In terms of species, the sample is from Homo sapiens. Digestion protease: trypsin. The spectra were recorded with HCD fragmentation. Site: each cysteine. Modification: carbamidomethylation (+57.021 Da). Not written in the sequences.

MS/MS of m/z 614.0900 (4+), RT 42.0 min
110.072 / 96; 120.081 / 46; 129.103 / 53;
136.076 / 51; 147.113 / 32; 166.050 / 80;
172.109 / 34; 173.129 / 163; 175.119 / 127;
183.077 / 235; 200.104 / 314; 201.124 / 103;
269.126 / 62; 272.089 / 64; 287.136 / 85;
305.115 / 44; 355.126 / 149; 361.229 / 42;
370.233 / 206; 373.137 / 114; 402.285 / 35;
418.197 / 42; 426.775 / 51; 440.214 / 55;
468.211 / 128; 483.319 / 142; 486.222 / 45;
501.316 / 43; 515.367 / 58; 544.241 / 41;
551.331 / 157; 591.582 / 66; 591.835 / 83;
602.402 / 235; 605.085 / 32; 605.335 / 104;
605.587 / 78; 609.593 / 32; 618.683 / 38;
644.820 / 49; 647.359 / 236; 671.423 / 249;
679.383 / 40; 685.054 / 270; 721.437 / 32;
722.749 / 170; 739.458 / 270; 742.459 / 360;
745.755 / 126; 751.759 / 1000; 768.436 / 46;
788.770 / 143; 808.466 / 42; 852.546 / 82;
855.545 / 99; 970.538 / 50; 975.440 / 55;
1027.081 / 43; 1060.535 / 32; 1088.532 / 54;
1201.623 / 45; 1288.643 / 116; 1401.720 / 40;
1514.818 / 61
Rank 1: AQSLLSTDREASIDILHSIVKR with an M+1 precursor (0.90)
Molecular formula: C105H182N32O35; Intensity explained: 57%; Protein: 26S proteasome non-ATPase regulatory subunit 11 (PSMD11, O00231); Residues: 12-33; Order taken from the database: A1-Q2, S6-D14, V20-K21
Peak assignments: 751.759 -> y20^3+; 200.104 -> b2; 685.054 -> y18^3+; 739.458 -> y6; 647.359 -> y17^3+; 602.402 -> y5; 183.077 -> b2-NH3; 370.233 -> y6^2+; 722.749 -> y19^3+; 173.129 -> internal-SL-CO; 483.319 -> y8^2+; 175.119 -> y1; 201.124 -> internal-SL; 110.072 -> imm(H); 287.136 -> b3; 852.546 -> y7; 269.126 -> b3-H2O; 515.367 -> y4; 426.775 -> y7^2+; 970.538 -> y17^2+; 1027.081 -> y18^2+; 361.229 -> y6-H2O^2+; 402.285 -> y3; 172.109 -> a2; 609.593 -> prec-NH3^4+